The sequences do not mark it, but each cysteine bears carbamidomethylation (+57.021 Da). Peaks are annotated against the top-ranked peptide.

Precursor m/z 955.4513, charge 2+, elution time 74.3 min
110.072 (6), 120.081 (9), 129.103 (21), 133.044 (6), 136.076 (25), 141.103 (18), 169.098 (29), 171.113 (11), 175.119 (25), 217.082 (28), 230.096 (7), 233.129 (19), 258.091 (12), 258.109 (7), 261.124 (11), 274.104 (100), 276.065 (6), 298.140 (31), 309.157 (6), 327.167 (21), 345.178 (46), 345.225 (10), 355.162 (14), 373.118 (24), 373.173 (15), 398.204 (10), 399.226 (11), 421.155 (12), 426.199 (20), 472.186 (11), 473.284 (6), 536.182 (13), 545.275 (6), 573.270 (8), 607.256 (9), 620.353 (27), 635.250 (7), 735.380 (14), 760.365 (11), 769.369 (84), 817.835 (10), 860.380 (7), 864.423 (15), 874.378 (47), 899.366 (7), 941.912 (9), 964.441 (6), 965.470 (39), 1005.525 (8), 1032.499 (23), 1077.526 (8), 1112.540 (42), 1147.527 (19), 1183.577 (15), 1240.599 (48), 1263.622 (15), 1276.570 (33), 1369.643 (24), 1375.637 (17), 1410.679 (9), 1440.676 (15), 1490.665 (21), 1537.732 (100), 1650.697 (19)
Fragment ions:
* 175.119 = y1
* 345.225 = y3
* 473.284 = y4
* 620.353 = y5
* 735.380 = y6
* 864.423 = y7
* 965.470 = y8
* 1112.540 = y9
* 1183.577 = y10
* 1240.599 = y11
* 1369.643 = y12
* 1440.676 = y13
* 1537.732 = y14
* 769.369 = y14++
* 217.082 = b2
* 274.104 = b3
* 373.173 = b4
* 760.365 = y14-H2O++
* 355.162 = b4-H2O
* 345.178 = a4
* 141.103 = internal-PA-CO
* 169.098 = internal-PA
* 171.113 = internal-GL
* 258.109 = internal-AEG
* 298.140 = internal-PAE
* 426.199 = internal-PAEGA
* 573.270 = internal-PAEGAF
* 120.081 = immonium F
Suggested sequence: TDGVPAEGAFTEDFQGLR
Probability correct: 99%
Modified residues: none
Formula: C83H124N22O30
Calculated monoisotopic mass: 1908.8854 Da
Precursor mass error: +1.4 ppm
Explained intensity: 62%
Bond coverage: 15 of 17
Protein: Gasdermin-D (GSDMD, P57764)
Protein positions: 274-291
Organism: Homo sapiens
Order taken from the database: T1-D2, G16-L17

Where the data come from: Sample from Homo sapiens. Recorded for this sample: material: bladder tissue; method: LC-MS/MS, Q Exactive HF. Fragmentation used: HCD.